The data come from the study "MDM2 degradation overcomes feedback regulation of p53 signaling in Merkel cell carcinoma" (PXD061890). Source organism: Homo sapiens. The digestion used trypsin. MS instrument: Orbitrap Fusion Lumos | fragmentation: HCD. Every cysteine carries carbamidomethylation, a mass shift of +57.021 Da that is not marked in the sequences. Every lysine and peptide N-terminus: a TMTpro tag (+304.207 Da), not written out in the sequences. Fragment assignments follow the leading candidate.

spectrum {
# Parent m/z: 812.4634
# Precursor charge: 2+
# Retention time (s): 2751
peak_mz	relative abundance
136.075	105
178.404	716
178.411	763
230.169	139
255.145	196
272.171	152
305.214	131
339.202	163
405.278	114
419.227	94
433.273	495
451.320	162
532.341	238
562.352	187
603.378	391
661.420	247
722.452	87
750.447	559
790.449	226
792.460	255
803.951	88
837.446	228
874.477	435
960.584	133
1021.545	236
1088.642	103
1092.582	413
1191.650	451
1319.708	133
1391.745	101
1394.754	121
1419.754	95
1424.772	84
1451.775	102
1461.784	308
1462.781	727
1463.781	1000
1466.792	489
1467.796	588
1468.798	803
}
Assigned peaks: 136.075: imm(Y), 255.145: y2-NH3+, 272.171: y2+, 305.214: intact tag, 339.202: internal PLQ, 405.278: a1+, 433.273: b1+, 532.341: b2+, 603.378: b3+, 722.452: a4+, 750.447: b4+, 803.951: parent-NH3++, 874.477: y7+, 960.584: b6+, 1021.545: y8+, 1088.642: b7+, 1092.582: y9+, 1191.650: y10+
Top hit: QVAFPLQYTPR, 99%
Modified residues: only the fixed ones
Elemental formula: C70[13C]7H119N17[15N]2O19
Calculated mass: 1622.9105 Da
Precursor error: +1.1 ppm
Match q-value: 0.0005
Protein match: Splicing factor 3B subunit 3 (SF3B3, Q15393)
Residues: 776-786
Protein's organism: Homo sapiens
Neutral mass: 1622.912 Da
Termini: one end was not made by the enzyme
Order not shown by the fragments: P5-L6, Y8-T9, P10-R11